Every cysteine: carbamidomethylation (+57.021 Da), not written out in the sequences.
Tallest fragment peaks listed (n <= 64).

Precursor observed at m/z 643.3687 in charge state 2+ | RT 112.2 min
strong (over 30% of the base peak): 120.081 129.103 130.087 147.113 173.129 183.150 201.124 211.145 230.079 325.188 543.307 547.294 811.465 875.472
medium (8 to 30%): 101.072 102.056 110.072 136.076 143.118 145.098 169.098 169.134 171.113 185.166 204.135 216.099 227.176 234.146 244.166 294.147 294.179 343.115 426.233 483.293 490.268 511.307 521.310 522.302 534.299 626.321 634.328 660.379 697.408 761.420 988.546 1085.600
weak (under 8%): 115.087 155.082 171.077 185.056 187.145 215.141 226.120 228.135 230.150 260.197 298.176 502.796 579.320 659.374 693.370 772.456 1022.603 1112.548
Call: SLPLNTLGPVM[+15.9949]K
ID confidence: 0.99
Monoisotopic mass: 1284.7112 Da
Mass error: +9.1 ppm
Cleavages seen: 9 of 11
Source protein: AP-2 complex subunit beta (AP2B1, P63010)
Position in protein: 785-796
Species: Homo sapiens
Precursor neutral mass: 1284.723 Da
Ion assignments: 129.103 (y1-H2O), 130.087 (y1-NH3), 147.113 (y1), 173.129 (a2), 201.124 (b2), 230.150 (y2-CH4SO), 294.147 (y2), 298.176 (b3), 325.188 (int. PLN), 426.233 (int. PLNT), 483.293 (y5-CH4SO), 490.268 (y4), 511.307 (y10-CH4SO++), 534.299 (y10-H2O++), 543.307 (y10++), 547.294 (y5), 660.379 (y6), 761.420 (y7), 811.465 (y8-CH4SO), 875.472 (y8), 988.546 (y9), 1085.600 (y10)

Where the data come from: The biological material was derived from Homo sapiens. The sample: method: Q Exactive, LC-MS/MS. Method used for fragmentation: HCD.